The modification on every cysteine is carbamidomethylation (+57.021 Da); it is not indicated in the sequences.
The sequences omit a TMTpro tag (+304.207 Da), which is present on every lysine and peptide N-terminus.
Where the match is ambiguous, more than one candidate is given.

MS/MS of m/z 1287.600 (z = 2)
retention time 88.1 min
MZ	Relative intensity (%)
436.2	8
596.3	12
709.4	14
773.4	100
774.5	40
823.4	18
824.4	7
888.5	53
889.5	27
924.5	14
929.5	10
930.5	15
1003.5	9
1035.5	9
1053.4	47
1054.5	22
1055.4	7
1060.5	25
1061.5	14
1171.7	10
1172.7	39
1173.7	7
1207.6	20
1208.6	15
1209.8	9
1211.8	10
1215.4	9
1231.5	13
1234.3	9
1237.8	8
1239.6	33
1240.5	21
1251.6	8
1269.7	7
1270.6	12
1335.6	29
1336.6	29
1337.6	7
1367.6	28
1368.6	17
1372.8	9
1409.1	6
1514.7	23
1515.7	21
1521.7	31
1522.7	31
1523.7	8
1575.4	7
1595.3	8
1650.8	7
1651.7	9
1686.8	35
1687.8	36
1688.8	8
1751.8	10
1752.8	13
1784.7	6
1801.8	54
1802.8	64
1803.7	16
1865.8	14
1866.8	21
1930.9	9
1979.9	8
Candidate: MCINTEWGAFGDDGALEDIR (prob. 0.99)
Elemental formula: C104[13C]7H169N27[15N]2O37S2 | Calculated mass: 2573.1851 Da | Intensity explained: 77% | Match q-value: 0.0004 | Taxon: Homo sapiens | Order taken from the database: G8-A9, G14-R20
Fragment assignments:
| m/z | ion |
|---|---|
| 436.2 | b1 |
| 596.3 | b2 |
| 709.4 | b3 |
| 773.4 | y7 |
| 774.5 | y7 isotope |
| 823.4 | b4 |
| 824.4 | b4 isotope |
| 888.5 | y8 |
| 889.5 | y8 isotope |
| 924.5 | b5 |
| 1003.5 | y9 |
| 1035.5 | b6-H2O |
| 1053.4 | b6 |
| 1054.5 | b6 isotope |
| 1060.5 | y10 |
| 1061.5 | y10 isotope |
| 1207.6 | y11 |
| 1208.6 | y11 isotope |
| 1239.6 | b7 |
| 1240.5 | b7 isotope |
| 1335.6 | y13 |
| 1336.6 | y13 isotope |
| 1367.6 | b9 |
| 1368.6 | b9 isotope |
| 1514.7 | b10 |
| 1515.7 | b10 isotope |
| 1521.7 | y14 |
| 1522.7 | y14 isotope |
| 1650.8 | y15 |
| 1686.8 | b12 |
| 1687.8 | b12 isotope |
| 1751.8 | y16 |
| 1752.8 | y16 isotope |
| 1784.7 | b13-NH3 |
| 1801.8 | b13 |
| 1802.8 | b13 isotope |
| 1865.8 | y17 |

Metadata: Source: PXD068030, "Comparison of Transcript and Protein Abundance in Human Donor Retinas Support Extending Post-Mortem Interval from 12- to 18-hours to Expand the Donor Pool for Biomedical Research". Species of origin: Homo sapiens. Retina punches were lysed in SDS/TEAB by bead beating and sonication, then S-Trap trypsin digested and TMTpro 16-plex labelled. The mixture was split into 20 online high-pH fractions, then run on low-pH 140-min RP LC on an Orbitrap Eclipse with SPS-MS3. Conditions of this sample: material: retina (macular punch inferior to fovea); mixed in multiplex: post-mortem interval 12 h and 18 h, 7 donors; fraction: high pH fraction 22% acetonitrile. The protease used was trypsin. Fragmentation was carried out by CID, with Orbitrap Eclipse as the instrument. MS2 resolution: low (0.5 m/z tolerance).